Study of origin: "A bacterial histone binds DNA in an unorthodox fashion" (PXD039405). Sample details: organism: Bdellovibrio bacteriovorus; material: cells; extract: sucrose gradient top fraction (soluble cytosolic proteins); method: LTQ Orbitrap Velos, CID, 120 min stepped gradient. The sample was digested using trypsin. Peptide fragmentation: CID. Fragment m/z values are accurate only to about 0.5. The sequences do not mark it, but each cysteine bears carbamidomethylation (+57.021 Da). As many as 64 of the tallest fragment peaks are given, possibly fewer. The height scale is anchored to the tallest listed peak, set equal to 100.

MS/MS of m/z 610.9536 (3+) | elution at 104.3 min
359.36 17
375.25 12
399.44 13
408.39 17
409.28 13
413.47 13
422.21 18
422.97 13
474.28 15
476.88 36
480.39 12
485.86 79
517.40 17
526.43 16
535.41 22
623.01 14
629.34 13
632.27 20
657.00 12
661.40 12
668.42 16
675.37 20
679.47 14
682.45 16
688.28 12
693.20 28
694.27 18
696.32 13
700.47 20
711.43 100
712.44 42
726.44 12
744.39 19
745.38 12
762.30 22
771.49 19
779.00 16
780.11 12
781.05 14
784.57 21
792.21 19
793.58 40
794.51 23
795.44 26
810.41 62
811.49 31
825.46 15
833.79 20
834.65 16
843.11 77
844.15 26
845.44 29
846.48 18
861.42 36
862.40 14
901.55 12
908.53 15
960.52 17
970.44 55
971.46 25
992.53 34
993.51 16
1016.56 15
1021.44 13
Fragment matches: y3 (409.28); y6 (711.43); y7 (810.41); y8 (970.44); y8^2 (485.86); y9^2 (535.41); b5 (675.37); b6 (762.30); b7 (861.42); b8 (1021.44); b11^2 (668.42); b13^2 (793.58); b14^2 (843.11); y6 M+1 (712.44); y7 M+1 (811.49); b7 M+1 (862.40); y8 M+1 (971.46)
Possible sequences: {"EHNFFSVCVNTSYVK": 0.99}
Modifications: only the fixed ones | Theoretical neutral mass: 1829.8407 Da | Precursor mass error: -0.9 ppm | Explained intensity: 45% | Bond coverage: 9 of 14 | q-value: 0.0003 | Species: Bdellovibrio bacteriovorus | Observed mass: 1829.839 Da | Order not shown by the fragments: E1-F5, N10-T11